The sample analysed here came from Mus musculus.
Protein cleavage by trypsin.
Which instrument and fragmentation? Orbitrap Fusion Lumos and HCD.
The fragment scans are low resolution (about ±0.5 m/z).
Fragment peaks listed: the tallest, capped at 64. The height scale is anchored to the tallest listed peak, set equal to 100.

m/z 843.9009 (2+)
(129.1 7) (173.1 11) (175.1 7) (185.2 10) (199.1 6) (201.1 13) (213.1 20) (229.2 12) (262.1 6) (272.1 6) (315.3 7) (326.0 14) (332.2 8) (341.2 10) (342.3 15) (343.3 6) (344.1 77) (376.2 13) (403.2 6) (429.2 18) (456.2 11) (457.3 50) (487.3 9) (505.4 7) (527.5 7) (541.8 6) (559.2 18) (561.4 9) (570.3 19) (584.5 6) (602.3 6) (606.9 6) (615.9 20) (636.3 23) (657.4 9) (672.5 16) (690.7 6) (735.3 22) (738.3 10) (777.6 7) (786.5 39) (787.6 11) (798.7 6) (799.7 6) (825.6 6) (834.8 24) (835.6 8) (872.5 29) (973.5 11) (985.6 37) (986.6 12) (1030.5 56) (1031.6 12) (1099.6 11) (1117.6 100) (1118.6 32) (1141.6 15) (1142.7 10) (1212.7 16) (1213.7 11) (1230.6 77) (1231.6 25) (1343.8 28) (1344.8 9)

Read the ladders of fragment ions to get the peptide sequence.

The precursor appears at m/z 843.9009 with charge 2+; its neutral mass is 1685.787 Da.

From a start of water plus a proton (19.018), the y ions read from the C-terminal end:
y1 175.1: +156.1 = R
y ion 376.2: +201.1 = a gap (could be N + S, in either order)
y ion 505.4: +129.2 = E
y ion 636.3: +130.9 = M
y ion 735.3: +99.0 = V
y ion 872.5: +137.2 = H
y ion 973.5: +101.0 = T
y ion 1030.5: +57.0 = G
y ion 1117.6: +87.1 = S
y ion 1230.6: +113.0 = L/I
y ion 1343.8: +113.2 = L/I
MH+ - last y ion: 343.0 = an unassigned stretch

The b ladder begins at 1.007 (a proton) and is read from the N-terminus:
b2 213.1: +212.1 = a gap (could be D + P, or L/I + V, in either order)
b3 344.1: +131.0 = M
b4 457.3: +113.2 = L/I
b5 570.3: +113.0 = L/I
b6 657.4: +87.1 = S

From these steps alone: (212.1 Da)MLLSGTHVME(201.1 Da)R. L stands for leucine or isoleucine, which have the same mass.

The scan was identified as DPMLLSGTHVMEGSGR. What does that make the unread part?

- DP: calculated 212.080, observed 212.1
- GSG: calculated 201.075, observed 201.1
The peptide's calculated mass is 1685.787 Da.

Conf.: secure, 99%
Identified fragments:
175.1 → y1
376.2 → y4
505.4 → y5
636.3 → y6
735.3 → y7
872.5 → y8
973.5 → y9
1030.5 → y10
1117.6 → y11
559.2 → y11++
1230.6 → y12
615.9 → y12++
1343.8 → y13
672.5 → y13++
786.5 → y15++
213.1 → b2
344.1 → b3
457.3 → b4
570.3 → b5
657.4 → b6
1099.6 → y11-H2O
1212.7 → y12-H2O
606.9 → y12-H2O++
777.6 → y15-H2O++
326.0 → b3-H2O
185.2 → a2
429.2 → a4
487.3 → y5-H2O or y9++
834.8 → p-H2O++
1031.6 → y10 13C
1118.6 → y11 13C
1213.7 → y12-H2O 13C
1231.6 → y12 13C
1344.8 → y13 13C